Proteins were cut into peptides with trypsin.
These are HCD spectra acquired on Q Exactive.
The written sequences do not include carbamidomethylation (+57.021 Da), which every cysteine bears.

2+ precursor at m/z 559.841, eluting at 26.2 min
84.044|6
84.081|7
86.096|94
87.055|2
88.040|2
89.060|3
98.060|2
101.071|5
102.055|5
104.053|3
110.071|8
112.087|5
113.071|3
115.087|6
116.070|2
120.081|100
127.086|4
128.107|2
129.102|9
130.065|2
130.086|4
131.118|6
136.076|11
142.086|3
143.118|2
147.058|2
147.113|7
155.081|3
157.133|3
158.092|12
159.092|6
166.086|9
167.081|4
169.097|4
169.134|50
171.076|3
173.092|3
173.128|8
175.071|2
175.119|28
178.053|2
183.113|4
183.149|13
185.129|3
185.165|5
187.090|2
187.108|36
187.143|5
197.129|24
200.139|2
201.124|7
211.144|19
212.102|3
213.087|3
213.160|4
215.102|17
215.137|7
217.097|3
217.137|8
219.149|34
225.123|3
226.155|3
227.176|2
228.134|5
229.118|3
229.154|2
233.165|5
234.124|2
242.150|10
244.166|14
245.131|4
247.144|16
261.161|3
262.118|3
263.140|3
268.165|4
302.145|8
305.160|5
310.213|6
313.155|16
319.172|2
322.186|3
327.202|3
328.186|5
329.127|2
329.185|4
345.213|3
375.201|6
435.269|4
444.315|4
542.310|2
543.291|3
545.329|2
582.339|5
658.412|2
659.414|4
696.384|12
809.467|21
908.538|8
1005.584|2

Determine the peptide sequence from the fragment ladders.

For the precursor at m/z 559.841 in charge state 2+, the neutral mass is 1117.667 Da.

y series from the C-terminal end, starting value H2O + H+ (19.018):
y1 175.119: +156.101 = R
y2 322.186: +147.067 = F
y3 435.269: +113.083 = L/I
y4 582.339: +147.070 = F
y5 696.384: +114.045 = N
y6 809.467: +113.083 = L/I
y7 908.538: +99.071 = V
y8 1005.584: +97.046 = P
Subtracting the last y ion from MH+: 113.09 = L/I

b series, N-terminal residue first, counted from a proton (1.007):
b2 211.144: +210.137 = possibly L/I + P
b3 310.213: +99.069 = V

Peptide: LPVLNFIFR | calculated mass: 1117.665 Da. The mass differences alone cannot distinguish L from I.

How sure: 0.99
Peak annotations:
m/z 86.10: immonium L/I
m/z 87.06: immonium N
m/z 112.09: immonium R-NH3
m/z 120.08: immonium F
m/z 158.09: y1-NH3
m/z 175.12: y1
m/z 183.15: a2
m/z 211.14: b2
m/z 305.16: y2-NH3
m/z 310.21: b3
m/z 322.19: y2
m/z 327.20: internal-VLN
m/z 375.20: internal-LNF
m/z 435.27: y3
m/z 582.34: y4
m/z 696.38: y5
m/z 809.47: y6
m/z 908.54: y7
m/z 1005.58: y8
Looks chimeric with: DVLMISLTPK (2+, m/z 558.82): y1 147.11, b2 215.10, y2 244.17, b3 328.19, y3 345.21, y5 545.33, y6 658.41